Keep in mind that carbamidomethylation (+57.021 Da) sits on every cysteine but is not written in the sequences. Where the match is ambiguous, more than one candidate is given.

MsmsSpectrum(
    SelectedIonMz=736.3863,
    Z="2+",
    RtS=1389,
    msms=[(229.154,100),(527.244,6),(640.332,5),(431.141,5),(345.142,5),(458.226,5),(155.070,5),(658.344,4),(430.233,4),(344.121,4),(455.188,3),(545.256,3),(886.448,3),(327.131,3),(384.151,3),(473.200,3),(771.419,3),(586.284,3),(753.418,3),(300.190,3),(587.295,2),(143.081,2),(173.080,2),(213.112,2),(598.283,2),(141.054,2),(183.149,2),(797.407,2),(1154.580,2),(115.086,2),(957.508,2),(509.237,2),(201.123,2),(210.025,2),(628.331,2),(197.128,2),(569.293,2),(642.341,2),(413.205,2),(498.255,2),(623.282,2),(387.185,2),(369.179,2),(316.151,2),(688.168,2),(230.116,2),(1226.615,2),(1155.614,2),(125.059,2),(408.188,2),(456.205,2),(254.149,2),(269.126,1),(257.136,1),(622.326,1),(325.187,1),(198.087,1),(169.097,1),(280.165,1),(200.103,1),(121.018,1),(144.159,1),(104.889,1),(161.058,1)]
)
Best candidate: AASDISLLDAQSAPL
Match confidence: 99%
Alternative assignments: none in contention
Mods: none | Monoisotopic mass: 1470.7566 Da | Explained intensity: 69% | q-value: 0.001 | From protein: Beta-lactoglobulin (LGB, P02754) | Location: 41-55 | Species: Bos taurus | Cleavage: one end was not made by the enzyme
Annotated peaks: 115.086 a2; 143.081 b2; 169.097 internal-AP; 200.103 internal-AQ; 201.123 internal-IS; 229.154 y2; 230.116 b3; 300.190 y3; 316.151 internal-SDI; 327.131 b4-H2O; 345.142 b4; 387.185 internal-ASDI; 430.233 a5; 458.226 b5; 498.255 y5-NH3; 527.244 b6-H2O; 545.256 b6; 569.293 y6-NH3; 640.332 b7-H2O; 658.344 b7; 753.418 b8-H2O; 771.419 b8; 797.407 y8-NH3; 886.448 b9; 957.508 b10; 1154.580 b12-H2O

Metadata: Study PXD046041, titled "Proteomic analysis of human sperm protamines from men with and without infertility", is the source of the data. Species: Homo sapiens. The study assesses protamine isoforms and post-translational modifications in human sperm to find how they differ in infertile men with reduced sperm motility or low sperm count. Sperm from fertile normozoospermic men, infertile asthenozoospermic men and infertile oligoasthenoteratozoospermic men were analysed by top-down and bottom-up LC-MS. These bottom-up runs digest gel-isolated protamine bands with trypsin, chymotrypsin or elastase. Sample conditions: material: sperm; extract: acid-extracted protamines, gel bands of protamine 1 and 2. The digesting enzyme was chymotrypsin. Instrument used: Orbitrap Fusion Lumos.